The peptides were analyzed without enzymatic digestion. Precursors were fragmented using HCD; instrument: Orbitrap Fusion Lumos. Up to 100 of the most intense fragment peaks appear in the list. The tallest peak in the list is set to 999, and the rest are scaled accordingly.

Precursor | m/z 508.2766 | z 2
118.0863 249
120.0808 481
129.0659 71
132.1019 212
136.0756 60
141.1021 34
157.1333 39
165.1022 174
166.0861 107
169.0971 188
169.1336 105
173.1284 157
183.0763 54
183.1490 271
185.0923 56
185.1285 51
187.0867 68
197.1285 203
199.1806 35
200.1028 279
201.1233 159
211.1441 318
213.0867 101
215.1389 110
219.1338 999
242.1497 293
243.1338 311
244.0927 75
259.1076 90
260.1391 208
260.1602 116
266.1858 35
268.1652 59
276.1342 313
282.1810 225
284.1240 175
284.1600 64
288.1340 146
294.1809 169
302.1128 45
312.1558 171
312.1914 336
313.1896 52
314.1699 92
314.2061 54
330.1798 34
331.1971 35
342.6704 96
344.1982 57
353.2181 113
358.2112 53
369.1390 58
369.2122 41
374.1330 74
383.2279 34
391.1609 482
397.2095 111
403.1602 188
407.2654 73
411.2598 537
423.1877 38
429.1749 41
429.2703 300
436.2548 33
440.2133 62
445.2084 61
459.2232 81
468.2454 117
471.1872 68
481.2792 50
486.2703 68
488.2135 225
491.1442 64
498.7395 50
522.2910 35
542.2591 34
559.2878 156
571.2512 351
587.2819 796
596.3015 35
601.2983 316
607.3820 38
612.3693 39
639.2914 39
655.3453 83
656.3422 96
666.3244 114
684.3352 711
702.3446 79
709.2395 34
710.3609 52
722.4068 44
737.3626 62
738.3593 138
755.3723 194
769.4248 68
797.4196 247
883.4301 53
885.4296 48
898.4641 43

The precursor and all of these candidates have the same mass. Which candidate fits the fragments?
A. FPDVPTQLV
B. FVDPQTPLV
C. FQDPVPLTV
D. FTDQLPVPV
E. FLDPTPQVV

C, that is, FQDPVPLTV. Counting the matched b and y ions gives 3 for A, 5 for B, 10 for C, 6 for D and 2 for E.

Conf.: 99%
Explained peaks: {"118.0863": "y1", "120.0808": "immonium F", "169.1336": "int(PV-CO)", "183.1490": "int(PL-CO)", "185.0923": "int(DP-CO)", "197.1285": "int(PV)", "201.1233": "y2-H2O", "211.1441": "int(PL)", "213.0867": "int(DP)", "215.1389": "int(LT)", "219.1338": "y2", "244.0927": "int(QD)", "259.1076": "b2-NH3", "276.1342": "b2", "294.1809": "int(PVP)", "312.1558": "int(DPV)", "312.1914": "int(PLT)", "314.2061": "y3-H2O", "374.1330": "b3-NH3", "391.1609": "b3", "407.2654": "int(PVPL)", "411.2598": "y4-H2O", "429.2703": "y4", "440.2133": "int(QDPV)", "471.1872": "b4-NH3", "488.2135": "b4", "559.2878": "a5", "587.2819": "b5", "607.3820": "y6-H2O", "656.3422": "a6", "666.3244": "b6-H2O", "684.3352": "b6", "722.4068": "y7-H2O", "769.4248": "a7", "797.4196": "b7", "898.4641": "b8"}